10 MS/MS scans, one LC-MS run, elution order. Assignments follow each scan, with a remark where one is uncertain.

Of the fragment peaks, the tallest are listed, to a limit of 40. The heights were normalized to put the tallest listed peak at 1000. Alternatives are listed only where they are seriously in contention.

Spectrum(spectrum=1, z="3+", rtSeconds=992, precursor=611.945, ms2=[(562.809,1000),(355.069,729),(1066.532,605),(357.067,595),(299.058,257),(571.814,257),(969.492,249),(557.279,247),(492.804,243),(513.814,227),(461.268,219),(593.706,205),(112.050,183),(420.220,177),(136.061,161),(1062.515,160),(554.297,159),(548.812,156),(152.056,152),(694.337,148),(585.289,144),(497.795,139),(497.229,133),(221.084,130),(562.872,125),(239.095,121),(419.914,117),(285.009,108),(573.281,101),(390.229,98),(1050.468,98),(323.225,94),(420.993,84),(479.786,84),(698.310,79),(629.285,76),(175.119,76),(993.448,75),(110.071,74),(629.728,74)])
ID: [+304.2071]-SS[+79.9663]PGAGPSDHHSASR
Conf.: more likely than not, 80%
Alternatives: [+304.2071]-S[+79.9663]SPGAGPSDHHSASR (less likely, 15%)
Protein: Lysine-specific demethylase 2A (Kdm2a, P59997)
Identified fragments (top candidate): {"y(1)": 175.119, "y(4)": 420.220, "y(5)": 557.279, "y(6)": 694.337, "y(9)": 993.448, "y(9)^2": 497.229, "y(10)": 1050.468, "y(13)-H2O^2": 629.285, "b(2)-H3PO4": 461.268, "imm(H)": 110.071}

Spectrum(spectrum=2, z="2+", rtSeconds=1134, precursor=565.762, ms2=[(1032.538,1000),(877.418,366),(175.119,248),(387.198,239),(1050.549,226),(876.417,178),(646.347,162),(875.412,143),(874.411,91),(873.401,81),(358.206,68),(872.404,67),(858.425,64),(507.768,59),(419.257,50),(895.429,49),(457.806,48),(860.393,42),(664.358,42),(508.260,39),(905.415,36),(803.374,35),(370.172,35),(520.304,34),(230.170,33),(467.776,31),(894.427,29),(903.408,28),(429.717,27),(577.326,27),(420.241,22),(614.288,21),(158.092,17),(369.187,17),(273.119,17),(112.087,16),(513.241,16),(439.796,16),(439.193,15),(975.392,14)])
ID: [+304.2071]-NTGS[+79.9663]PDR
Conf.: almost certain, 99%
Chemical formula: C36[13C]7H73N12[15N]2O19P | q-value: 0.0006 | Protein: Tyrosine-protein kinase BAZ1B (Baz1b, Q9Z277) | Order not fixed by the main ion series: P5-D6
Identified fragments: {"y(1)": 175.119, "y(3)": 387.198, "b(1)": 419.257, "b(2)": 520.304, "b(3)": 577.326, "y(1)-NH3": 158.092, "y(2)-NH3": 273.119, "y(3)-H2O": 369.187, "y(3)-NH3": 370.172, "y(5)-H3PO4": 513.241, "y(6)-H3PO4": 614.288, "b(4)-H3PO4": 646.347, "b(6)-H3PO4": 858.425, "imm(R-NH3)": 112.087}

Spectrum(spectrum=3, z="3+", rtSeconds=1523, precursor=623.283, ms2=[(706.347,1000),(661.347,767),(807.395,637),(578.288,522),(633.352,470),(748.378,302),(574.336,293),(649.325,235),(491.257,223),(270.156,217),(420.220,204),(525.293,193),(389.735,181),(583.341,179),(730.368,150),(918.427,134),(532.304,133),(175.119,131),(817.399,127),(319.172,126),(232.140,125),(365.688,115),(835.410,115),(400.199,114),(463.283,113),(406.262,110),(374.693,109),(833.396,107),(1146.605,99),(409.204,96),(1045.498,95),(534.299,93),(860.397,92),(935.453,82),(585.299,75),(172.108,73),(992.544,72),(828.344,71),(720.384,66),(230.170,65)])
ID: [+304.2071]-TGS[+79.9663]ESSQTGASATSGR
Conf.: almost certain, 98%
Chemical formula: C63[13C]7H120N21[15N]2O34P | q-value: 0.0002 | Protein: Eukaryotic translation initiation factor 4B (Eif4b, Q8BGD9) | Order not fixed by the main ion series: S3-S6
Identified fragments: {"y(1)": 175.119, "y(2)": 232.140, "y(3)": 319.172, "y(4)": 420.220, "y(5)": 491.257, "y(6)": 578.288, "y(7)": 649.325, "y(8)": 706.347, "y(9)": 807.395, "y(10)": 935.453, "b(1)": 406.262, "b(2)": 463.283, "y(10)-NH3": 918.427, "b(3)-H3PO4": 532.304, "b(4)-H3PO4": 661.347, "b(5)-H3PO4": 748.378, "b(5)-H2O": 828.344, "b(6)-H3PO4": 835.410}

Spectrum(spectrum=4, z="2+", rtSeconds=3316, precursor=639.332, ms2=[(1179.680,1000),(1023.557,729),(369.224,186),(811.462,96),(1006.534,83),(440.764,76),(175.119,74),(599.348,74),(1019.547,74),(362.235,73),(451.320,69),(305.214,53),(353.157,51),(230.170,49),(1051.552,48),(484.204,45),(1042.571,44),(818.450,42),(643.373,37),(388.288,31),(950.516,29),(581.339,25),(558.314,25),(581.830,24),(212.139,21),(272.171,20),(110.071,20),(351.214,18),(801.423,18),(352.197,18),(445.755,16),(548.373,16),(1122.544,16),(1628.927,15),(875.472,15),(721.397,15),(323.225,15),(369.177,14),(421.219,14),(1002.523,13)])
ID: [+304.2071]-GPPSVS[+79.9663]PPR
Conf.: almost certain, 99%
Chemical formula: C47[13C]7H90N13[15N]2O18P | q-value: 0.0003 | Protein: Platelet endothelial aggregation receptor 1 (Pear1, Q8VIK5) | Order not fixed by the main ion series: P2-S4, V5-S6
Identified fragments: {"y(1)": 175.119, "y(2)": 272.171, "y(3)": 369.224, "b(1)": 362.235, "b(4)": 643.373, "y(3)-H2O": 351.214, "y(3)-NH3": 352.197, "y(7)-H3PO4": 721.397, "y(8)-H3PO4": 818.450, "b(6)-H3PO4": 811.462, "cleaved tag": 305.214}

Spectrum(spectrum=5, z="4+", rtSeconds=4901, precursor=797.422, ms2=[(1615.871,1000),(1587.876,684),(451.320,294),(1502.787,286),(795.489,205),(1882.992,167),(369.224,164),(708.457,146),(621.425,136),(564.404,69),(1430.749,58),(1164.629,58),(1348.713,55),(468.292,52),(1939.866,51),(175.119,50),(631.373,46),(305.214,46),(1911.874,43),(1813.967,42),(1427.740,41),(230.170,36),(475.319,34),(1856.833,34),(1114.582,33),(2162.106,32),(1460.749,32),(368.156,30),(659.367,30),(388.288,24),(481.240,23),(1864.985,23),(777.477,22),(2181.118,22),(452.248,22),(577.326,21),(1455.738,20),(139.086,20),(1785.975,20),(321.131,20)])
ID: [+304.2071]-NTGVSSASRPSPGIPTS[+79.9663]PSNLSSGLK[+304.2071]
Conf.: highly likely, 85%
Alternatives: [+304.2071]-NTGVSSASRPSPGIPTSPS[+79.9663]NLSSGLK[+304.2071] (less likely, 10%)
Chemical formula: C120[13C]14H227N34[15N]4O48P | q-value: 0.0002 | Protein: Regulation of nuclear pre-mRNA domain-containing protein 2 (Rprd2, Q6NXI6) | Order not fixed by the main ion series: N1-G3, V4-R9, P10-S11, P12-G13, P15-T16, S17-L21
Identified fragments (top candidate): {"y(1)": 451.320, "y(2)": 564.404, "y(3)": 621.425, "y(4)": 708.457, "y(5)": 795.489, "b(3)": 577.326, "b(9)": 1164.629, "b(11)": 1348.713, "b(13)": 1502.787, "b(14)": 1615.871, "b(16)": 1813.967, "y(5)-H2O": 777.477, "y(18)-NH3": 2162.106, "b(4)-NH3": 659.367, "b(17)-H3PO4": 1882.992, "b(20)-H3PO4": 2181.118, "a(14)": 1587.876, "a(16)": 1785.975, "internal PSPGI": 452.248, "cleaved tag": 305.214}

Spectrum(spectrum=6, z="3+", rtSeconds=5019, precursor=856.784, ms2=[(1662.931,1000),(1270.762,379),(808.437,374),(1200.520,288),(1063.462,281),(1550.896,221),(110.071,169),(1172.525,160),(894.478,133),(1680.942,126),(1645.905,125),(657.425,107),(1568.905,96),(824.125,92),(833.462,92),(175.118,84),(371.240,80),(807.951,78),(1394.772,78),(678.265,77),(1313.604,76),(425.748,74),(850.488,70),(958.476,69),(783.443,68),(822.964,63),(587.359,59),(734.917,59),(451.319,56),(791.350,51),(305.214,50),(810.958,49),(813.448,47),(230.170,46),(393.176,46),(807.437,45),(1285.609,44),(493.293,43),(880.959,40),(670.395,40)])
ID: [+304.2071]-TSISDPPES[+79.9663]PPLLPPREPVR
Conf.: almost certain, 99%
Chemical formula: C105[13C]7H184N27[15N]2O37P | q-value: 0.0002 | Protein: Son of sevenless homolog 1 (Sos1, Q62245) | Order not fixed by the main ion series: T1-S2, I3-D5, P6-S9, P11-L13, P14-E17, P18-V19
Identified fragments: {"y(1)": 175.118, "y(3)": 371.240, "y(7)": 850.488, "y(7)^2": 425.748, "y(10)^2": 587.359, "y(11)": 1270.762, "y(15)^2": 880.959, "b(2)": 493.293, "b(5)": 808.437, "y(7)-NH3": 833.462, "y(12)-H3PO4^2": 670.395, "y(13)-H3PO4^2": 734.917, "y(14)-H3PO4^2": 783.443, "y(15)-H3PO4": 1662.931, "p-H3PO4^3": 824.125, "cleaved tag": 305.214}

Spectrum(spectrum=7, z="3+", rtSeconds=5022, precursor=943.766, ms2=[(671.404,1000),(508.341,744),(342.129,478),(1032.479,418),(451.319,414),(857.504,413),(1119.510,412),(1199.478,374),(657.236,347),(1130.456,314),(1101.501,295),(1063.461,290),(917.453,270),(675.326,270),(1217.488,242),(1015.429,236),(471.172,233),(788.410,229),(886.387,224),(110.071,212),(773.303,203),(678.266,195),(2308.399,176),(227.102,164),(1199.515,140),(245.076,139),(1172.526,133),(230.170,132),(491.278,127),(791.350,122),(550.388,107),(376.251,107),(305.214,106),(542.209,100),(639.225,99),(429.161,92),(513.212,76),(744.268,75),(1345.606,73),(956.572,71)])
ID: [+304.2071]-ADS[+79.9663]DLEDSPEDEADVSVYGK[+304.2071]
Conf.: almost certain, 99%
Chemical formula: C104[13C]14H184N23[15N]4O50P | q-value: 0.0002 | Protein: Kinesin-like protein KIF20A (Kif20a, P97329) | Order not fixed by the main ion series: S3-D4, P9-D14, S16-V17
Identified fragments: {"y(1)": 451.319, "y(2)": 508.341, "y(3)": 671.404, "y(5)": 857.504, "y(6)": 956.572, "b(1)": 376.251, "b(2)": 491.278, "b(4)": 773.303, "b(5)": 886.387, "b(6)": 1015.429, "b(7)": 1130.456, "b(8)": 1217.488, "b(4)-H3PO4": 675.326, "b(5)-H3PO4": 788.410, "b(6)-H3PO4": 917.453, "b(7)-H3PO4": 1032.479, "b(8)-H3PO4": 1119.510, "b(8)-H2O": 1199.478, "b(10)-H3PO4": 1345.606, "internal PE": 227.102, "internal ED": 245.076, "internal PED": 342.129, "internal EDSP": 429.161, "internal PEDE": 471.172, "internal PEDEA": 542.209, "internal PEDEAD": 657.236, "cleaved tag": 305.214}

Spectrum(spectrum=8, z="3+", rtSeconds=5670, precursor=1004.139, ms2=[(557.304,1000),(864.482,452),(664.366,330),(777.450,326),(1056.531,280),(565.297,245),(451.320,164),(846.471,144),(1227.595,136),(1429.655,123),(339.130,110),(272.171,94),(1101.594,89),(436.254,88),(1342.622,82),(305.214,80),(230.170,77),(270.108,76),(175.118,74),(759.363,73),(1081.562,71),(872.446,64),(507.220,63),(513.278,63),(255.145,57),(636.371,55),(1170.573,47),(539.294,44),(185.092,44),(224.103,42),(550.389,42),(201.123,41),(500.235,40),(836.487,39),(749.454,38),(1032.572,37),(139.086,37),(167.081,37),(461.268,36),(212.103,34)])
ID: [+304.2071]-MEVLSPAS[+79.9663]PGDLSDGNPSLSDPSTPR
Conf.: almost certain, 99%
Chemical formula: C117[13C]7H202N31[15N]2O49PS | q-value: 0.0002 | Protein: Myb/SANT-like DNA-binding domain-containing protein 2 (Msantd2, Q6NZR2) | Order not fixed by the main ion series: P6-A7, S8-L12, P17-S18, S20-D21, P22-T24
Identified fragments: {"y(1)": 175.118, "y(2)": 272.171, "y(5)": 557.304, "y(7)": 759.363, "y(8)": 872.446, "y(10)": 1056.531, "y(11)": 1170.573, "y(12)": 1227.595, "y(13)": 1342.622, "y(14)": 1429.655, "b(1)": 436.254, "b(2)": 565.297, "b(3)": 664.366, "b(4)": 777.450, "b(5)": 864.482, "b(7)": 1032.572, "y(2)-NH3": 255.145, "y(5)-H2O": 539.294, "b(5)-H2O": 846.471, "b(8)-H3PO4": 1101.594, "a(3)": 636.371, "a(4)": 749.454, "a(5)": 836.487, "internal SP-H2O": 167.081, "internal SP": 185.092, "internal LS": 201.123, "internal NP": 212.103, "internal PGD": 270.108, "internal PSLSD": 500.235, "cleaved tag": 305.214}

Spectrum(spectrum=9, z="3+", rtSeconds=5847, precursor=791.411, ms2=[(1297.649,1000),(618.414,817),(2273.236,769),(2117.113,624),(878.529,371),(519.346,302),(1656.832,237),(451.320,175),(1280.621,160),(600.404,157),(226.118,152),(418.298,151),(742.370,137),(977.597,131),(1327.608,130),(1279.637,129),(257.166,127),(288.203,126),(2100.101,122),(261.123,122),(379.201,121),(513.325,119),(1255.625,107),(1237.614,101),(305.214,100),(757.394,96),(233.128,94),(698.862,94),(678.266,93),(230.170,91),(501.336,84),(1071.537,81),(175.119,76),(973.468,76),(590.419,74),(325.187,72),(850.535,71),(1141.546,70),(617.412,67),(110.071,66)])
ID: [+304.2071]-LTVPYVPQVTDEDRLS[+79.9663]R
Conf.: almost certain, 99%
Chemical formula: C95[13C]7H168N25[15N]2O35P | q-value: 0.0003 | Protein: Protein EFR3 homolog A (Efr3a, Q8BG67) | Order not fixed by the main ion series: P4-Y5, P7-S16
Identified fragments: {"y(1)": 175.119, "b(1)": 418.298, "b(2)": 519.346, "b(3)": 618.414, "b(5)": 878.529, "b(6)": 977.597, "y(4)-H3PO4": 513.325, "y(4)-H3PO4^2": 257.166, "y(6)-H3PO4": 757.394, "y(6)-H3PO4^2": 379.201, "y(8)-H3PO4": 973.468, "y(11)-H3PO4": 1297.649, "y(12)-H3PO4^2": 698.862, "y(14)-H3PO4": 1656.832, "b(2)-H2O": 501.336, "b(3)-H2O": 600.404, "a(3)": 590.419, "a(5)": 850.535, "internal PQ": 226.118, "internal PY-CO": 233.128, "internal PY": 261.123, "internal VPQ": 325.187, "cleaved tag": 305.214}

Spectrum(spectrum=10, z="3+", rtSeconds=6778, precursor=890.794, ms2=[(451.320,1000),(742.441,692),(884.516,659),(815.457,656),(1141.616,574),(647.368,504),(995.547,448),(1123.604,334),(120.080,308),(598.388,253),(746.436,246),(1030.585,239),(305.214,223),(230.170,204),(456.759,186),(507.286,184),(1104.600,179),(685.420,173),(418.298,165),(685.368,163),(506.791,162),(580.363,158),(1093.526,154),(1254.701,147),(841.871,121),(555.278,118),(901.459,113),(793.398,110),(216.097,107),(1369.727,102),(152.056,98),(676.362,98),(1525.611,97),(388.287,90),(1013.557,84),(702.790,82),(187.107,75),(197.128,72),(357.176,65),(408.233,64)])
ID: [+304.2071]-LGGDVS[+79.9663]PTQIDVSQFGSFK[+304.2071]
Conf.: almost certain, 99%
Chemical formula: C104[13C]14H187N24[15N]4O39P | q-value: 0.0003 | Protein: Microtubule-associated protein 1B (Map1b, P14873) | Order not fixed by the main ion series: G2-D4, S6-V12, S13-F15
Identified fragments: {"y(1)": 451.320, "y(2)": 598.388, "y(3)": 685.420, "y(4)": 742.441, "y(7)": 1104.600, "b(1)": 418.298, "b(4)": 647.368, "b(5)": 746.436, "b(6)-H3PO4": 815.457, "b(8)-H3PO4": 1013.557, "b(8)-H2O": 1093.526, "b(9)-H3PO4": 1141.616, "b(10)-H3PO4": 1254.701, "b(11)-H3PO4": 1369.727, "internal VS": 187.107, "internal SQ": 216.097, "internal QID": 357.176, "internal PTQID": 555.278, "imm(F)": 120.080, "cleaved tag": 305.214}

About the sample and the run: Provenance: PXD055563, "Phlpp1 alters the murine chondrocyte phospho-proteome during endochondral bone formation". The sample was prepared from Mus musculus. Digestion protease: trypsin. Mass spectrometer: Orbitrap Fusion Lumos.